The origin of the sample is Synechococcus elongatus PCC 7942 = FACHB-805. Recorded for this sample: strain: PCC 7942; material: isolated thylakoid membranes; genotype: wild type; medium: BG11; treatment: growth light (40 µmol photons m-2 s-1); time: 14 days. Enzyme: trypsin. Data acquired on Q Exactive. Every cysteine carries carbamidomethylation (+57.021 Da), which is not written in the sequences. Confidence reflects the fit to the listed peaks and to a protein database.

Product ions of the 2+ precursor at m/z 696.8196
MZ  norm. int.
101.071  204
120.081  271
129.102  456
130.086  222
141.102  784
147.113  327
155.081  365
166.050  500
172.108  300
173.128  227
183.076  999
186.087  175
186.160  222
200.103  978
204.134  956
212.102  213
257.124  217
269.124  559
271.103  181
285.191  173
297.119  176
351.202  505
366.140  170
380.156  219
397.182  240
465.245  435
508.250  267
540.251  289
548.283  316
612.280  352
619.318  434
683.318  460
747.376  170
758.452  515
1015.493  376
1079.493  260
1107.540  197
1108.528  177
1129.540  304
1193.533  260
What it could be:
  AQGGPGNQAM[Oxidation]NFGK (0.99)
Modified residues: oxidation on M10; Molecular formula: C57H89N19O20S; Explained intensity: 77%; Bond coverage: 9 of 13; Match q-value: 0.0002; Source protein: ATP-dependent zinc metalloprotease FtsH (ftsH, Q31RJ0); Position in protein: 129-142; Organism: Synechococcus elongatus; Neutral mass: 1391.625 Da; Order taken from the database: A1-Q2, P5-Q8
Annotated peaks:
101.07	Imm-Q
120.08	Imm-F
129.10	y1-H2O
130.09	y1-NH3
147.11	y1
155.08	GP internal
172.11	a2
183.08	b2-NH3
186.09	QG internal
200.10	b2
204.13	y2
212.10	GGP internal
257.12	b3
269.12	PGN internal
297.12	b4-NH3
351.20	y3
397.18	PGNQ internal
465.25	y4
508.25	y10-CH4SO 2+
540.25	y10 2+
548.28	y5-CH4SO
612.28	y5
619.32	y6-CH4SO
683.32	y6
747.38	y7-CH4SO
1015.49	y10-CH4SO
1079.49	y10
1129.54	y12-CH4SO
1193.53	y12